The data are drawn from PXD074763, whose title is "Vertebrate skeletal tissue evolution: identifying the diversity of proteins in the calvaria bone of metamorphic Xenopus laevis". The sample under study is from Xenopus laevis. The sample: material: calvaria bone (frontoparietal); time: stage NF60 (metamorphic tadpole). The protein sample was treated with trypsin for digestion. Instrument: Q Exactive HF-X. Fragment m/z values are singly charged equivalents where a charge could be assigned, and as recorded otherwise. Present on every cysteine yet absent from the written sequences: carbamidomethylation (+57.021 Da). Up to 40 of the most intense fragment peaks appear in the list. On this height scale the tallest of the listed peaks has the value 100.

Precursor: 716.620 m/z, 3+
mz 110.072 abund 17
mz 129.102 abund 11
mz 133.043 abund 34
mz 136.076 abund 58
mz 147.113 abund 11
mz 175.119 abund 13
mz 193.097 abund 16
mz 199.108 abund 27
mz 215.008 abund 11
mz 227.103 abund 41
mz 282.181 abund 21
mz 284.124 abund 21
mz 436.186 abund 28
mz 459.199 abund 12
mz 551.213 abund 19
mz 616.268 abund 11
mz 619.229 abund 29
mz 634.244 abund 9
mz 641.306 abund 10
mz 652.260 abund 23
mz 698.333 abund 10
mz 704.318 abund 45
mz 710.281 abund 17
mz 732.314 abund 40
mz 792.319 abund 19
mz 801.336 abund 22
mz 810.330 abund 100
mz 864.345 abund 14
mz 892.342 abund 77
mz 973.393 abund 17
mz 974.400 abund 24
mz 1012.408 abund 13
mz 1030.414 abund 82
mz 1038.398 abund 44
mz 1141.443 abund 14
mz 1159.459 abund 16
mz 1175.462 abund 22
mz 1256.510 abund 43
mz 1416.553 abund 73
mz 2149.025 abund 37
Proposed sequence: GTYHCICPEGYTGTDCEK (confidence 99%)
Mods: only the fixed ones; Elemental formula: C88H130N24O33S3; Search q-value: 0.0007; Organism: Xenopus laevis
Peak labels: 110.072: immonium H; 129.102: y1-H2O; 133.043: immonium C(cam); 136.076: immonium Y; 147.113: y1; 199.108: PE-CO internal; 227.103: PE internal; 284.124: PEG internal; 436.186: y3; 459.199: b4; 551.213: y4; 619.229: b5; 652.260: y5; 704.318: a6; 732.314: b6; 792.319: y7-H2O; 810.330: y7; 864.345: a7; 892.342: b7; 973.393: y8; 1012.408: y9-H2O; 1030.414: y9; 1141.443: y10-H2O; 1159.459: y10; 1175.462: b10; 1256.510: y11; 1416.553: y12